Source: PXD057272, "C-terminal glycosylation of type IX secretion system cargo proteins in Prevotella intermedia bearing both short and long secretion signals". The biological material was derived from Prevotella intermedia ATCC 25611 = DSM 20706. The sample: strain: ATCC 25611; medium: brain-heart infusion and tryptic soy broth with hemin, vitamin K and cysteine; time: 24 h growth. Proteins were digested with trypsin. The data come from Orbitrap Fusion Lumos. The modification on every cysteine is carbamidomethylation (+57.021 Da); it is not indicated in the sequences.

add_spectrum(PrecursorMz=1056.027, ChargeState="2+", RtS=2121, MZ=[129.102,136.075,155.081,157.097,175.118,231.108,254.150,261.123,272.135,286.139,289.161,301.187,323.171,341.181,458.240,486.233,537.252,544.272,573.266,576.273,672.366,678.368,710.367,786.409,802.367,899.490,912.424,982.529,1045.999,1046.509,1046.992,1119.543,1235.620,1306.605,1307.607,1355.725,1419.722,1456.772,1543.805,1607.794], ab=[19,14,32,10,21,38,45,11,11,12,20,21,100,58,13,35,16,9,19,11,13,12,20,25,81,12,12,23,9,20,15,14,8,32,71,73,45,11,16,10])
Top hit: [Delta:H(2)C(2)]-AGVSYSTPYIM[Oxidation]INKQDGPK (strong, 85%)
Theoretical neutral mass: 2110.0405 Da | Intensity explained: 62% | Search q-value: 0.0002 | Order taken from the database: A1-G2, S6-T7, P8-M11, Q15-D16, G17-K19
Peak identities: 301.187 (y3), 544.272 (y5), 672.366 (y6), 786.409 (y7), 899.490 (y8), 1419.722 (y12), 710.367 (y12^2), 1607.794 (y14), 155.081 (b2), 254.150 (b3), 341.181 (b4), 129.102 (y1-H2O), 982.529 (y9-CH4SO), 1355.725 (y12-CH4SO), 678.368 (y12-CH4SO^2), 1456.772 (y13-CH4SO), 1543.805 (y14-CH4SO), 323.171 (b4-H2O), 486.233 (b5-H2O), 573.266 (b6-H2O), 157.097 (int GV), 261.123 (int PY), 286.139 (int STP), 136.075 (Imm-Y)